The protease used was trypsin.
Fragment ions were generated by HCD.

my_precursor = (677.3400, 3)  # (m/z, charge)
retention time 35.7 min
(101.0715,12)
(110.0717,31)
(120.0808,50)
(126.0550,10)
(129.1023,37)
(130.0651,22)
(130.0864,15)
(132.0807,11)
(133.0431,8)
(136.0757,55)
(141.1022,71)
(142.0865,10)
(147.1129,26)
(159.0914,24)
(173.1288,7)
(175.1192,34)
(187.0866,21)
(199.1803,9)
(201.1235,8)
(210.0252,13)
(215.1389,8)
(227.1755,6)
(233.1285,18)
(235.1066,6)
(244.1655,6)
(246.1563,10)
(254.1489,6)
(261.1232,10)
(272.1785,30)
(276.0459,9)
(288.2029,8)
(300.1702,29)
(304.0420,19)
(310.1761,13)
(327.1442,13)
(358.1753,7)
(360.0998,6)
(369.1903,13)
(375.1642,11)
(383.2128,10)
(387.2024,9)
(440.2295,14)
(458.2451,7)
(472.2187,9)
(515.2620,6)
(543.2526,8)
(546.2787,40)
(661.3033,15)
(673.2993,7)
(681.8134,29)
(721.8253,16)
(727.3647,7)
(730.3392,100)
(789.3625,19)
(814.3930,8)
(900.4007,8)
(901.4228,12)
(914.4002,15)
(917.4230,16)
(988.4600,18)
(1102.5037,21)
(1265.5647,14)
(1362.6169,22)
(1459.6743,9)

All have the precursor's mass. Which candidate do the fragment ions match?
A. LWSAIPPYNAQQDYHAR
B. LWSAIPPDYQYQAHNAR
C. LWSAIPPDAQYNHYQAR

Answer: A

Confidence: 0.90
Interpreted peaks: 175.1192 is y1, 246.1563 is y2, 383.2128 is y3, 546.2787 is y4, 661.3033 is y5, 789.3625 is y6, 917.4230 is y7, 988.4600 is y8, 1102.5037 is y9, 1265.5647 is y10, 1362.6169 is y11, 681.8134 is y11^2+, 1459.6743 is y12, 730.3392 is y12^2+, 300.1702 is b2, 387.2024 is b3, 458.2451 is b4, 900.4007 is y7-NH3, 673.2993 is y11-NH3^2+, 721.8253 is y12-NH3^2+, 369.1903 is b3-H2O, 440.2295 is b4-H2O, 272.1785 is a2, 233.1285 is int PY-CO, 261.1232 is int PY, 358.1753 is int PPY, 375.1642 is int PYN, 472.2187 is int PPYN, 543.2526 is int PPYNA, 101.0715 is immonium Q, 110.0717 is immonium H, 136.0757 is immonium Y, 159.0914 is immonium W